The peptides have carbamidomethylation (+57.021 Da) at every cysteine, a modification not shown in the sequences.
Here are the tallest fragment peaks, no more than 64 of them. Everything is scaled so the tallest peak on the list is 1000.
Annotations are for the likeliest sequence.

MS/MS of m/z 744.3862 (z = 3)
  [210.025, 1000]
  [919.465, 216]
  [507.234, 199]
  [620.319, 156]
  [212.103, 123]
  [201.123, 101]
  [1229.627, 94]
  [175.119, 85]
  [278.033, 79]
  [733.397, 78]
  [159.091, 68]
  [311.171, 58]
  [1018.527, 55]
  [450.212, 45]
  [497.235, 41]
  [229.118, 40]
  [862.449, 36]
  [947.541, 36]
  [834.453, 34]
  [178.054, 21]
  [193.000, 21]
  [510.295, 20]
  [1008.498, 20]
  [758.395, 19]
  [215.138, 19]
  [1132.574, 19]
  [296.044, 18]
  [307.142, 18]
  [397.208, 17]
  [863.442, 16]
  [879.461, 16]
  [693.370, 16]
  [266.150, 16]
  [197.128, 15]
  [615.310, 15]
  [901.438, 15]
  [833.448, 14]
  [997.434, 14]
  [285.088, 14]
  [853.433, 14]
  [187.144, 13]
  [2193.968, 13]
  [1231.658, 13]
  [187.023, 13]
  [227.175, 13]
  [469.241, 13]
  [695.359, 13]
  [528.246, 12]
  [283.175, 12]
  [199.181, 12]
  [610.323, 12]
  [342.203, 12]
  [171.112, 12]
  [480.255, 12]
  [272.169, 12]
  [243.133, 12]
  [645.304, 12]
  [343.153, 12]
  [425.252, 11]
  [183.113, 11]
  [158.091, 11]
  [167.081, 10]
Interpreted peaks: y1 +R 175.119 | y4 +GSM 450.212 | y5 +G 507.234 | y6 +I 620.319 | y7 +I 733.397 | y8 +E 862.449 | y9 +G 919.465 | y10 +V 1018.527 | y11 +N 1132.574 | y12 +P 1229.627 | y12^2+ 615.310 | b2 +LT 215.138 | b6 645.304 | b7 +L 758.395 | y1-NH3 158.091 | y9-H2O 901.438 | b2-H2O 197.128 | a2 187.144 | internal PNV 311.171 | internal DLL 342.203 | internal PNVGE 497.235
Best match: LTESVDLLMPNVGEIIGGSMR
Confidence: confident, 99%
Calculated monoisotopic mass: 2230.1337 Da
Precursor error: +1.4 ppm
Share of listed intensity explained: 38%
Backbone bonds with an ion: 13 of 20
Protein match: Asparagine--tRNA ligase, cytoplasmic (DPMN_115453, A0A9D4QSH3)
Location: 467-487
Protein's organism: Dreissena polymorpha
Observed mass: 2230.137 Da

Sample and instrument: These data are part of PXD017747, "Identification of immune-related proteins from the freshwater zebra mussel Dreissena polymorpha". The sample was obtained from Dreissena polymorpha. Proteins were cut into peptides with trypsin. The mass spectrometer was Q Exactive HF.